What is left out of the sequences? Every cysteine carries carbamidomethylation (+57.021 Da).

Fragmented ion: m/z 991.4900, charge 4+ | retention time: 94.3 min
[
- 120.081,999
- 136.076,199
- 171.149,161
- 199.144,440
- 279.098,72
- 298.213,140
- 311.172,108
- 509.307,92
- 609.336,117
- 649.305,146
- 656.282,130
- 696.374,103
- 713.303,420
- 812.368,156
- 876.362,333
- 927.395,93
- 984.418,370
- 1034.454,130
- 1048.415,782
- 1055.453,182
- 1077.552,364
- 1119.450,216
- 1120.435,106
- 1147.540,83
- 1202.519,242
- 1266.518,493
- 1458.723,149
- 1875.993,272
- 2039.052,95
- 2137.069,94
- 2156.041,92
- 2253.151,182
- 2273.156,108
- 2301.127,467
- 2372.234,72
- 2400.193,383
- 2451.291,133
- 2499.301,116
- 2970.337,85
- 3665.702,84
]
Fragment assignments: 656.282 y5 | 713.303 y6 | 876.362 y7 | 1048.415 y9 | 1119.450 y10 | 1266.518 y11 | 3665.702 y35 | 199.144 b2 | 298.213 b3 | 509.307 b6 | 2451.291 b25 | 649.305 y6-CH4SO | 812.368 y7-CH4SO | 927.395 y8-CH4SO | 984.418 y9-CH4SO | 1055.453 y10-CH4SO | 1202.519 y11-CH4SO | 171.149 a2 | 279.098 internal-YD | 311.172 internal-VPGG | 120.081 F immonium | 136.076 Y immonium
Leading candidate: VVVPGGVGGLASPTLLDVNRDGVYDFVFAGDYGGNM[+15.9949]YR
Posterior probability: 0.90
Modifications: oxidation on M36; Molecular formula: C178H268N46O55S; Calculated monoisotopic mass: 3961.9309 Da; Explained intensity: 67%; Bonds covered: 10 of 37; From protein: PilC1 (pilC1, B6SE66); Location: 906-943; Taxon: Kingella kingae

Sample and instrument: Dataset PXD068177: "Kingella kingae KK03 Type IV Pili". Taxonomy: Kingella kingae PYKK081. Conditions of this sample: strain: KK03; genotype: wild type; material: purified type IV pili; medium: chocolate agar. The sample was digested using trypsin. Data acquired on Orbitrap Exploris 480.